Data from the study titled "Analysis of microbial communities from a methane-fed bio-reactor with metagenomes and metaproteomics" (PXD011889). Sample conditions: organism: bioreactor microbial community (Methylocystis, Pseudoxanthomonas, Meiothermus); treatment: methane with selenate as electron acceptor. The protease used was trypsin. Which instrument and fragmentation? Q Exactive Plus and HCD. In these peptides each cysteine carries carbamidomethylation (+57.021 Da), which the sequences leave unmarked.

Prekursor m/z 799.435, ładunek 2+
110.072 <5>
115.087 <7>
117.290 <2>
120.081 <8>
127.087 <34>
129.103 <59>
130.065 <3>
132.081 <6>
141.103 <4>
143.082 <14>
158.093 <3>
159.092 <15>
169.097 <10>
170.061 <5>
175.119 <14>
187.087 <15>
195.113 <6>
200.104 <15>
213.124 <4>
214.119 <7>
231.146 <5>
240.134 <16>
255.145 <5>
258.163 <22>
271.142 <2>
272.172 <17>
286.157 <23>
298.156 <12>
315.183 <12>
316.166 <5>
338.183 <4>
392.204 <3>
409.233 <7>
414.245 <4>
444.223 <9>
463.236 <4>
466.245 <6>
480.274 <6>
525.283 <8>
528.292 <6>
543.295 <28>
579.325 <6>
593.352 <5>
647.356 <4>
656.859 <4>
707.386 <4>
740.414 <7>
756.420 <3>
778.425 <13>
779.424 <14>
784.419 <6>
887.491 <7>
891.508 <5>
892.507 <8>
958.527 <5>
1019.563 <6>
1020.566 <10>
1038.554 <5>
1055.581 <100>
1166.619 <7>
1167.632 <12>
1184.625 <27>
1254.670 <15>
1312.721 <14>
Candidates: {"VWKEPAFFLAHPR": "99%"}
Formula: C79H112N20O16
Share of listed intensity explained: 55%
Backbone bonds with an ion: 11 of 12
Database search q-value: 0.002
Observed mass: 1596.855 Da
Peak labels: 110.072 imm H, 120.081 imm F, 141.103 internal PA-CO, 158.093 y1-NH3, 159.092 imm W, 169.097 internal PA, 175.119 y1, 255.145 y2-NH3, 258.163 a2, 272.172 y2, 286.157 b2, 315.183 internal WK, 316.166 internal PAF, 392.204 y3-NH3, 409.233 y3, 414.245 b3, 444.223 internal WKE, 463.236 y4-NH3, 480.274 y4, 525.283 b4-H2O, 528.292 y9++, 543.295 b4, 593.352 y5, 647.356 internal PAFFLA, 656.859 y11++, 740.414 y6, 887.491 y7, 958.527 y8, 1038.554 y9-NH3, 1055.581 y9, 1166.619 y10-H2O, 1184.625 y10, 1312.721 y11